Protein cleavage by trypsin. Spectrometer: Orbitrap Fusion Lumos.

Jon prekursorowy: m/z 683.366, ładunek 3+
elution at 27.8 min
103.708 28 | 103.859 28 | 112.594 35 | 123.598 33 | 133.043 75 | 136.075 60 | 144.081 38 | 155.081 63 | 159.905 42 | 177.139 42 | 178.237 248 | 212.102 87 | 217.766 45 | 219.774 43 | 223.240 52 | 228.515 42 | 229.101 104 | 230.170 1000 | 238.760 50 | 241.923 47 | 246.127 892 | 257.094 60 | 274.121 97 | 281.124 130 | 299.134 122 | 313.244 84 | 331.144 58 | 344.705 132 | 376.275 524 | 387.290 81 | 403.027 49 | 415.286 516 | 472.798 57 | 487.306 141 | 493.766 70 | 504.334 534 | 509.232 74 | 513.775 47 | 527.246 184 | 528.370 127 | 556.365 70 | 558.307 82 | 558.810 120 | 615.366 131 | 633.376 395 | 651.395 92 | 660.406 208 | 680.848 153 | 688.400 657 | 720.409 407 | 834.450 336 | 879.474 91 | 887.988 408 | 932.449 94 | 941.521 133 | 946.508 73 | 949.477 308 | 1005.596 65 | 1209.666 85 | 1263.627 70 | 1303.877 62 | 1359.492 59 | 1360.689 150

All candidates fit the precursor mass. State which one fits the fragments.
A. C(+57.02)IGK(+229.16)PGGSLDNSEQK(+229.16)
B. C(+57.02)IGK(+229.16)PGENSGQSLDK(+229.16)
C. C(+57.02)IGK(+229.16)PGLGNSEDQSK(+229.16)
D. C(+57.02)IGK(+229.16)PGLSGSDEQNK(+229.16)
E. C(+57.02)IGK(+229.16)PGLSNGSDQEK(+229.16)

Answer: A, C(+57.02)IGK(+229.16)PGGSLDNSEQK(+229.16). Matched b and y ions by option: 15 for A, 9 for B, 9 for C, 10 for D and 10 for E.

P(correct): 99%
Peak assignments:
whole tag: 230.170
a2: 246.127
b4: 688.400
y2: 504.334
y1: 376.275
int(GK(+229.16)): 415.286
y13^2: 887.988
y4: 720.409
y3: 633.376
y5: 834.450
y6: 949.477
a4: 660.406
int(PGGSLD): 527.246
y11^2: 680.848
y11: 1360.689
y2-NH3: 487.306
b4^2: 344.705
y3-H2O: 615.366
int(IGK(+229.16)): 528.370
int(PGGS): 299.134
b2: 274.121
y6-NH3: 932.449
y13-NH3^2: 879.474
int(PGG): 212.102
int(GK(+229.16)-CO): 387.290
a1: 133.043
b8^2: 493.766
y10: 1263.627
int(PG): 155.081
b3: 331.144